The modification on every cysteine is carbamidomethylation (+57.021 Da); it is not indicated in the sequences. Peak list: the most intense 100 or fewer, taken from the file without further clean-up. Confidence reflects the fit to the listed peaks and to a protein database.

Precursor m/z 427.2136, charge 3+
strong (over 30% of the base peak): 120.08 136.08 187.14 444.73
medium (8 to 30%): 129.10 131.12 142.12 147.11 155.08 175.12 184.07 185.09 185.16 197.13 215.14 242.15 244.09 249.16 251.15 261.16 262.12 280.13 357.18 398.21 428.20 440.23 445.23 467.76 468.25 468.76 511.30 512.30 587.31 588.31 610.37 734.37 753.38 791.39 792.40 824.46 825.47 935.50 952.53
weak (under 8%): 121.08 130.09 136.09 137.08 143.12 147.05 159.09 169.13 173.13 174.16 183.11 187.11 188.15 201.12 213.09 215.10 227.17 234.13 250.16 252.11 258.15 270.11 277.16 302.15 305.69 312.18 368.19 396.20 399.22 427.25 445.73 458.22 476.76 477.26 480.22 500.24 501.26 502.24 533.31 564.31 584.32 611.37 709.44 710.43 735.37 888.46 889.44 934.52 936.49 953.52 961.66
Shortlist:
#1 YLDPGFFQHR, probability 99%
Elemental formula: C61H82N16O15 | Calculated mass: 1278.6146 Da | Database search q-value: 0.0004 | Neutral mass: 1278.619 Da | Order not shown by the fragments: Y1-L2
Peaks accounted for: 120.08 = imm(F), 121.08 = imm(F) isotope, 136.08 = imm(Y), 137.08 = imm(Y) isotope, 175.12 = y1, 249.16 = a2, 250.16 = a2 isotope, 277.16 = b2, 302.15 = internal PGF, 312.18 = y2, 396.20 = y6++, 440.23 = y3, 444.73 = y7++, 445.23 = y7++ isotope, 480.22 = internal GFFQ, 502.24 = y8++, 587.31 = y4, 588.31 = y4 isotope, 734.37 = y5, 735.37 = y5 isotope, 791.39 = y6, 792.40 = y6 isotope

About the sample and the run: The sample: organism: Turritopsis sp; material: early stolon; treatment: mechanical injury. The digesting enzyme was trypsin. Instrument and fragmentation method: LTQ Orbitrap, HCD.